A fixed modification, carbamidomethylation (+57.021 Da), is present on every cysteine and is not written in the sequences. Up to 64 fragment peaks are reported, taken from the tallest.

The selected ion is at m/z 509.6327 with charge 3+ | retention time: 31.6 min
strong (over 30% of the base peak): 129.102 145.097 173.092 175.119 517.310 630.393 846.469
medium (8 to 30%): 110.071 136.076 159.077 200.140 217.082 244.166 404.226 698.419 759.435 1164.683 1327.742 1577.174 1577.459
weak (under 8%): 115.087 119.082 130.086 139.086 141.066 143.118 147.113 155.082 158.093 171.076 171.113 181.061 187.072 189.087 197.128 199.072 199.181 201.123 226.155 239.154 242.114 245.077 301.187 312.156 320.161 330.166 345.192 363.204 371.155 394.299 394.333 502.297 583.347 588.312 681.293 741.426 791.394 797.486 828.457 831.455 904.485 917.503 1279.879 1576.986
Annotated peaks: 175.119: y1 +R, 502.297: y4 +VVE, 301.187: y5^2 +V, 698.419: y6 +P, 797.486: y7 +V, 1164.683: y10 +PNR, 1327.742: y11 +Y, 200.140: b2 +AK, 363.204: b3 +Y, 158.093: y1-NH3, 345.192: b3-H2O, 136.076: imm(Y)
Candidate: AKYPNRVPVVVER
Est. probability: 0.99
Modifications: none | Theoretical neutral mass: 1525.8729 Da | Precursor mass error: +2.2 ppm | Explained intensity: 19% | Bond coverage: 7 of 12 | Protein: Putative gaba(A) receptor-associated protein (G4VLS0) | Observed mass: 1525.876 Da

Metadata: In terms of species, the sample is from Schistosoma mansoni. Experimental condition: material: esophageal fragment; time: adult, 45 days after mouse infection. The protease used was trypsin.